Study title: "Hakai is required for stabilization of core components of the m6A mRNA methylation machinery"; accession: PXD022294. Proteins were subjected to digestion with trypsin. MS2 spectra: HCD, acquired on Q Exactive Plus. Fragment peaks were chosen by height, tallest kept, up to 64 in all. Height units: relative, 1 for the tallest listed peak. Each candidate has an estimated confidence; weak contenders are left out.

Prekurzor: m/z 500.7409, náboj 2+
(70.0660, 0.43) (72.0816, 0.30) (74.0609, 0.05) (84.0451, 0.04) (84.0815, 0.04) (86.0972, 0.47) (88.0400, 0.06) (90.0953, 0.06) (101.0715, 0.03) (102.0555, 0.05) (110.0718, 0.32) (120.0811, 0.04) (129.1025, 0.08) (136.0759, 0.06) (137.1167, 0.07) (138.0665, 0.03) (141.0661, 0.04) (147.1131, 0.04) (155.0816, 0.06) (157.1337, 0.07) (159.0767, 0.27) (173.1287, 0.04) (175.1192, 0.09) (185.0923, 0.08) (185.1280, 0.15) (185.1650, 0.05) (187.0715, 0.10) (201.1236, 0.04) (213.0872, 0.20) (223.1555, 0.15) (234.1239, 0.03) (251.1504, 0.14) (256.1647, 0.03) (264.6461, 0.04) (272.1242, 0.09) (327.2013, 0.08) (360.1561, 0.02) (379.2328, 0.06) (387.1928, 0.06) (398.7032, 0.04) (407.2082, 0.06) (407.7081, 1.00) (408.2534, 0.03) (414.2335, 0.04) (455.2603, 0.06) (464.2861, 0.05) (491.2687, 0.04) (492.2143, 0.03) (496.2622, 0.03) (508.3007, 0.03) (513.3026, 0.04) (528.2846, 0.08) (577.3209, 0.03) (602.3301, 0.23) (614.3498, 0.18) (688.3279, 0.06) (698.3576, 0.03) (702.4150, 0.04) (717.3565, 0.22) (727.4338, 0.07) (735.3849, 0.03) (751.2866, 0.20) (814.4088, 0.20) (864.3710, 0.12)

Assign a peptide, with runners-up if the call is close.
DAPDFQAAR(+10) - 0.99

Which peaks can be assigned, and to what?
70.0660,imm. P
84.0451,imm. Q-NH3
88.0400,a1
101.0715,imm. Q
120.0811,imm. F
159.0767,a2
185.0923,int PD-CO
185.1280,y1
187.0715,b2
213.0872,int PD
256.1647,y2
327.2013,y3
360.1561,int PDF
398.7032,y7-H2O++
407.7081,y7++
455.2603,y4
602.3301,y5
717.3565,y6
814.4088,y7

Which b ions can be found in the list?
b2.

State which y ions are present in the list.
y1, y2, y3, y4, y5, y6 and y7.